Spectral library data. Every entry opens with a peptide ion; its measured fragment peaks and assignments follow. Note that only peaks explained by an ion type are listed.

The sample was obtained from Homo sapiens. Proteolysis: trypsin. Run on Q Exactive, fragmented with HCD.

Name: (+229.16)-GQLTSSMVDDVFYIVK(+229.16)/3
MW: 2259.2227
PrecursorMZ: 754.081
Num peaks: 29
120.08 19 imm(F)
136.08 16 imm(Y)
215.10 5 int. VD
230.17 27 tag ion
283.14 13 int. FY-CO
311.14 9 int. FY
330.13 16 int. VDD
376.28 77 y1
415.25 16 b2
461.17 4 int. MVDD
475.34 100 y2
500.34 5 a3
528.33 23 b3
588.43 52 y3
629.38 24 b4
698.40 10 b5-H2O
716.41 18 b5
751.49 35 y4
775.45 6 a6
785.44 33 b6-H2O
803.45 51 b6
898.56 21 y5
906.49 6 a7
916.48 9 b7-H2O
934.49 46 b7
1033.55 12 b8
1148.58 10 b9
1263.61 59 b10
1362.68 9 b11
Confidence: 99%

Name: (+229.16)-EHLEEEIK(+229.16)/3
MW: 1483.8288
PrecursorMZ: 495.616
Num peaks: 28
215.14 10 int. LE-CO
230.17 39 tag ion
231.10 2 int. EE-CO
241.08 10 int. EE-H2O
243.13 4 int. LE
248.64 33 b2++
259.09 6 int. EE
305.18 12 b3++
331.22 11 a1
359.21 59 b1
369.70 27 b4++
376.28 100 y1
425.22 2 b5-H2O++
434.22 10 b5++
468.28 36 a2
489.36 44 y2
498.74 7 b6++
581.36 6 a3
600.39 11 y3-H2O
609.36 17 b3
618.40 25 y3
729.43 6 y4-H2O
738.40 11 b4
747.44 27 y4
839.44 2 a5
858.47 6 y5-H2O
867.44 3 b5
876.49 9 y5
Confidence: 99%

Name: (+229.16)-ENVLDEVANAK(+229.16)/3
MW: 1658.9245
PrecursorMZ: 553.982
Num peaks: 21
158.09 5 int. AN-CO
186.09 6 int. AN
201.12 4 int. LD-CO
229.12 10 int. LD
230.17 62 tag ion
245.08 22 int. DE
359.21 13 b1
376.28 75 y1
445.26 5 a2
447.31 48 y2
473.26 42 b2
544.33 47 a3
561.36 50 y3
572.32 88 b3
615.36 18 y4-NH3
632.39 44 y4
657.41 4 a4
685.41 40 b4
800.44 100 b5
901.48 16 a6
929.48 65 b6
Confidence: 99%

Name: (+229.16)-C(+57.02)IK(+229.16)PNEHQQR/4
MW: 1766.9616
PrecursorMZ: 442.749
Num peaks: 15
158.09 19 y1-NH3
175.12 65 y1
230.17 100 tag ion
284.65 11 y4++
303.18 16 y2
362.21 6 a1
390.20 27 b1
413.22 11 y3-H2O
414.21 11 y3-NH3
430.77 56 b3++
431.24 36 y3
536.32 38 b5++
568.30 34 y4
600.84 30 b6++
908.43 15 y7
Confidence: 99%